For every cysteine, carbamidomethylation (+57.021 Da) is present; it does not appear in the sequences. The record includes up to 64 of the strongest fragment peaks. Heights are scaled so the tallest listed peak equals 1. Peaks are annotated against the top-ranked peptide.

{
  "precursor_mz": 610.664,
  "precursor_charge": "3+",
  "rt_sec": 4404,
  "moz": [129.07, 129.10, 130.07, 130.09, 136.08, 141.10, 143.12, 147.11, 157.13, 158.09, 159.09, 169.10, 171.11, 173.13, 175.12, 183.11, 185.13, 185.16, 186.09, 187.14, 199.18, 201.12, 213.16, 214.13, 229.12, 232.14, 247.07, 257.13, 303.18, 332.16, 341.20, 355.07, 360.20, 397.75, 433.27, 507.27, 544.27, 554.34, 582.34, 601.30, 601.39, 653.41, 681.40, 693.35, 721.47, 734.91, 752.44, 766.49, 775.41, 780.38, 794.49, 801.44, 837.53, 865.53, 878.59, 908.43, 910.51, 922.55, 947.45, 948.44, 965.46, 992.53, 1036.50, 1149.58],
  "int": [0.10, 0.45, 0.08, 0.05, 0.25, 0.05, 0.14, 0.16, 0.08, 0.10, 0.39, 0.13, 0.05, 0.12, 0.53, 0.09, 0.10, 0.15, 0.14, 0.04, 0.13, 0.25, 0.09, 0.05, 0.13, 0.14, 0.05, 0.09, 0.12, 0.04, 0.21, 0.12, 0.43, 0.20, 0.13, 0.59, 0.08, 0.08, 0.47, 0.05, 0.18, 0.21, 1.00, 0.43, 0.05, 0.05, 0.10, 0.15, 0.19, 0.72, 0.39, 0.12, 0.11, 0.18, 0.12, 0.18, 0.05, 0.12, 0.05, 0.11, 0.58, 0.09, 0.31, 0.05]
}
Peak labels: 175.12 (y1 +R); 232.14 (y2 +G); 303.18 (y3 +A); 360.20 (y4 +G); 507.27 (y5 +F); 693.35 (y6 +W); 780.38 (y7 +S); 908.43 (y8 +Q); 965.46 (y9 +G); 1036.50 (y10 +A); 1149.58 (y11 +L); 214.13 (b2 +GR); 582.34 (b6); 681.40 (b7 +V); 341.20 (b7²⁺); 794.49 (b8 +L); 397.75 (b8²⁺); 865.53 (b9 +A); 433.27 (b9²⁺); 922.55 (b10 +G); 158.09 (y1-NH3); 947.45 (y9-H2O); 948.44 (y9-NH3); 554.34 (a6); 653.41 (a7); 837.53 (a9); 129.07 (int(AG)); 141.10 (int(PA-CO)); 157.13 (int(LA-CO)); 169.10 (int(PA)); 173.13 (int(SL-CO)); 183.11 (int(SL-H2O)); 185.13 (int(LA)); 185.16 (int(LV-CO)); 186.09 (int(GQ)); 201.12 (int(SL)); 213.16 (int(LV)); 257.13 (int(AGQ)); 159.09 (W immonium)
First choice: GRPASLVLAGQSWFGAGR [secure, 99%]
Modified residues: none; Elemental formula: C82H128N26O22; Calculated mass: 1828.9696 Da; Intensity explained: 76%; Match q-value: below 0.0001; Organism: Myxococcus xanthus; Measured neutral mass: 1828.970 Da; Residues the ladder does not order: G1-R2, P3-L6

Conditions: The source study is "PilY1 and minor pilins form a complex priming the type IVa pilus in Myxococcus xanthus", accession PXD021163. The biological source of the sample is Myxococcus xanthus DK 1622. The protein sample was treated with trypsin for digestion. Spectrometer: Q Exactive.